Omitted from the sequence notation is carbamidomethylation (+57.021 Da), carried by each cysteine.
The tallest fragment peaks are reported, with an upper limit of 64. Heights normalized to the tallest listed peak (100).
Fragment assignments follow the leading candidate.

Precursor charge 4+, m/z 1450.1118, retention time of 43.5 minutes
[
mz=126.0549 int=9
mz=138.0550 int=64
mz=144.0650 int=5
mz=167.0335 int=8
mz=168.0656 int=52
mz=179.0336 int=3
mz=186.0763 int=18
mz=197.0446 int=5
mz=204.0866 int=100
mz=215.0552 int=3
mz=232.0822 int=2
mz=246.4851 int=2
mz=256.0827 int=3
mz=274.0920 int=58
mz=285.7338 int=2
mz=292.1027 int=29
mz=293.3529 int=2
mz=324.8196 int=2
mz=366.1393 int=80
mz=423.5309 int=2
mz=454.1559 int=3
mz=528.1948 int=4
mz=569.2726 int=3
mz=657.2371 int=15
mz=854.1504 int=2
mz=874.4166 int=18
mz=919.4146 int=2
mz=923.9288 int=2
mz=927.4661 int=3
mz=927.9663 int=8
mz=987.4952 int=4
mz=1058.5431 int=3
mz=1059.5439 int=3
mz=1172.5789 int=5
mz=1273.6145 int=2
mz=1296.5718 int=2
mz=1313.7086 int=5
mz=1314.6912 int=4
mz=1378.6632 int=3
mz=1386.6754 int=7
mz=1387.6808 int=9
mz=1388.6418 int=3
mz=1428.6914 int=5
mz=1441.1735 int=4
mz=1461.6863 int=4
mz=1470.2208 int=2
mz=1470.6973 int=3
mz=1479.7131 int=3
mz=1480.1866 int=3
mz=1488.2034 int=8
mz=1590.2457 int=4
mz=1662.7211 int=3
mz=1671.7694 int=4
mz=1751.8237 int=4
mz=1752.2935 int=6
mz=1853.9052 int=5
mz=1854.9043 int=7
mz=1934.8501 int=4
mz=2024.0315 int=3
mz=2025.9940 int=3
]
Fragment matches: 569.2726 [y5], 874.4166 [y8], 987.4952 [y9], 1058.5431 [y10], 1313.7086 [y13], 1853.9052 [y18], 927.4661 [y18^2+], 2024.0315 [y20], 919.4146 [b9], 138.0550 [oxonium HexNAc fragment], 144.0650 [oxonium HexNAc fragment], 168.0656 [oxonium HexNAc-2H2O], 186.0763 [oxonium HexNAc-H2O], 204.0866 [oxonium HexNAc], 274.0920 [oxonium NeuAc-H2O], 292.1027 [oxonium NeuAc], 366.1393 [oxonium HexHexNAc], 528.1948 [oxonium Hex2HexNAc], 657.2371 [oxonium HexHexNAcNeuAc], 1386.6754 [Y0^2+], 1488.2034 [Y1^2+], 1751.8237 [Y4^2+], 1059.5439 [y10 13C], 1854.9043 [y18 13C]
Leading candidate: NISDGFDGIPDNVDAALALPAHSYSGR plus an N-glycan near 3024 Da; its composition is open, taking the precursor as the M+1 isotope peak
Conf.: high
Precursor neutral mass: 5796.418 Da

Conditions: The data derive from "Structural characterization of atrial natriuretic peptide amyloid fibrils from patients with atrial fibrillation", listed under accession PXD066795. Species sampled: Homo sapiens. Conditions of this sample: material: atrial amyloid fibril water extract; clinical group: atrial fibrillation with isolated atrial amyloidosis; extract: water extract of fibrils, trypsin digest. Proteolysis was carried out with trypsin. The peptide ions were fragmented by HCD; the mass spectrometer was Q Exactive HF.